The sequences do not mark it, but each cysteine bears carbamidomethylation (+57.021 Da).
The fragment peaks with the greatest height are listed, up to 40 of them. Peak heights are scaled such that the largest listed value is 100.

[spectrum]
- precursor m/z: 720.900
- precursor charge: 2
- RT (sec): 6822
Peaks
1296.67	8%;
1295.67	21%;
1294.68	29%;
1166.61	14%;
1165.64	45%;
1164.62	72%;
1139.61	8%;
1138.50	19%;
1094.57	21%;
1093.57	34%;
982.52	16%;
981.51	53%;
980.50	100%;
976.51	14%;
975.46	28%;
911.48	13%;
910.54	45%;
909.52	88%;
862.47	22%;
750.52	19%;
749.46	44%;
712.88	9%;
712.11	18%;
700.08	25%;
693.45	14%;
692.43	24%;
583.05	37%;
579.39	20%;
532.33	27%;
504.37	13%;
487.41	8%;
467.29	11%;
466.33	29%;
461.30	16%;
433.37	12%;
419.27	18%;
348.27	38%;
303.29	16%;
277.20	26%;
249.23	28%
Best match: YIALACGLIYGVK [firm, 99%]
Elemental formula: C68H109N15O17S | Intensity explained: 90% | Bonds covered: 10 of 12 | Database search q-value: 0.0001 | Protein match: ATP synthase F(0) complex subunit e, mitochondrial (CGI_10028023, K1REP0) | Position in protein: 21-33 | Protein's organism: Magallana gigas | Precursor neutral mass: 1439.785 Da
Explained peaks: 249.23 -> a2; 277.20 -> b2; 303.29 -> y3; 348.27 -> b3; 433.37 -> a4; 461.30 -> b4; 466.33 -> y4; 467.29 -> y4 iso1; 504.37 -> a5; 532.33 -> b5; 579.39 -> y5; 583.05 -> y11 2+; 692.43 -> y6; 693.45 -> y6 iso1; 712.11 -> parent-H2O 2+; 749.46 -> y7; 750.52 -> y7 iso1; 862.47 -> b8; 909.52 -> y8; 910.54 -> y8 iso1; 975.46 -> b9; 976.51 -> b9 iso1; 980.50 -> y9; 981.51 -> y9 iso1; 1093.57 -> y10; 1094.57 -> y10 iso1; 1138.50 -> b10; 1139.61 -> b10 iso1; 1164.62 -> y11; 1165.64 -> y11 iso1; 1294.68 -> b12; 1295.67 -> b12 iso1

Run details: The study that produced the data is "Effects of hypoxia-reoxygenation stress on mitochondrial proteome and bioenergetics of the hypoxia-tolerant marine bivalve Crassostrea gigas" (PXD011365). Organism: Magallana gigas. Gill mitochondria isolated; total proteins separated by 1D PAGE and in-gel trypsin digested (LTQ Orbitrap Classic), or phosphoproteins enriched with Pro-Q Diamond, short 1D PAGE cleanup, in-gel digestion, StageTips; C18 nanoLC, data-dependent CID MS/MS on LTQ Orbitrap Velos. Sample conditions: material: gill mitochondria; extract: phosphoprotein-enriched mitochondrial proteins. Proteins were subjected to digestion with trypsin. Ion dissociation was performed by CID. Low-resolution MS/MS; allow 0.5 m/z on fragment masses.